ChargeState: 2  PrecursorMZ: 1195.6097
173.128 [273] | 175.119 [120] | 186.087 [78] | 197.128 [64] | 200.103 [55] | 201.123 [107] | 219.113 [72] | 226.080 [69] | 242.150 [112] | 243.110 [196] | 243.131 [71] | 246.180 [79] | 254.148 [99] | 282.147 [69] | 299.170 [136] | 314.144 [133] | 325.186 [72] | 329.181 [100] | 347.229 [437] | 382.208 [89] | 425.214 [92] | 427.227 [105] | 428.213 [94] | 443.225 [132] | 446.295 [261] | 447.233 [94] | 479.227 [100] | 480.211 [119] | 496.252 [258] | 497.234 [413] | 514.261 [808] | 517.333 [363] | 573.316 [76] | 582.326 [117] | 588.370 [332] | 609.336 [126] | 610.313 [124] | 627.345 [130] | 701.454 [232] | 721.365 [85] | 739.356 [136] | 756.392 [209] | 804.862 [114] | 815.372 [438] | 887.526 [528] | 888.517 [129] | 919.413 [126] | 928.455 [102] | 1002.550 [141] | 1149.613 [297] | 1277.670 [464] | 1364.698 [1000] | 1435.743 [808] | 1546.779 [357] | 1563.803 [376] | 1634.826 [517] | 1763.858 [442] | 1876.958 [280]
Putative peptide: SLQNALEAQASGAFDGEIAAVTVK
Confidence in the match: very high, 99%
Chemical formula: C103H168N28O37
Calculated monoisotopic mass: 2389.2125 Da
Precursor mass error: -3.2 ppm
Matched intensity: 84%
Bonds covered: 19 of 23
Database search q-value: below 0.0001
Protein match: Acetyl-CoA C-acetyltransferase (SPO3408, Q5LN04)
Location: 181-204
Neutral mass: 2389.205 Da
Order not shown by the fragments: S1-L2, G12-A13, G16-E17, V23-K24
Ion assignments: 246.18 y2 +VK, 347.23 y3 +T, 446.30 y4 +V, 517.33 y5 +A, 588.37 y6 +A, 701.45 y7 +I, 887.53 y9 +GE, 1002.55 y10 +D, 1149.61 y11 +F, 1277.67 y13 +GA, 1364.70 y14 +S, 1435.74 y15 +A, 1563.80 y16 +Q, 1634.83 y17 +A, 1763.86 y18 +E, 1876.96 y19 +L, 201.12 b2 +SL, 329.18 b3 +Q, 443.23 b4 +N, 514.26 b5 +A, 627.35 b6 +L, 756.39 b7 +E, 1546.78 y16-NH3, 425.21 b4-H2O, 496.25 b5-H2O, 497.23 b5-NH3, 609.34 b6-H2O, 610.31 b6-NH3, 739.36 b7-NH3, 173.13 a2, 186.09 internal-NA, 200.10 internal-AQ, 219.11 internal-AF, 242.15 internal-LQ, 243.11 internal-QN, 243.13 internal-LE, 299.17 internal-NAL, 314.14 internal-QNA, 427.23 internal-LQNA, 428.21 internal-NALE

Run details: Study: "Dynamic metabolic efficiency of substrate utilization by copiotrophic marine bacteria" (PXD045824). Species listed for the study: Alteromonas macleodii and Ruegeria pomeroyi DSS-3. The sample: strain: DSS-3; material: cells; medium: acetate. The digesting enzyme was trypsin. These spectra were measured on Orbitrap Fusion.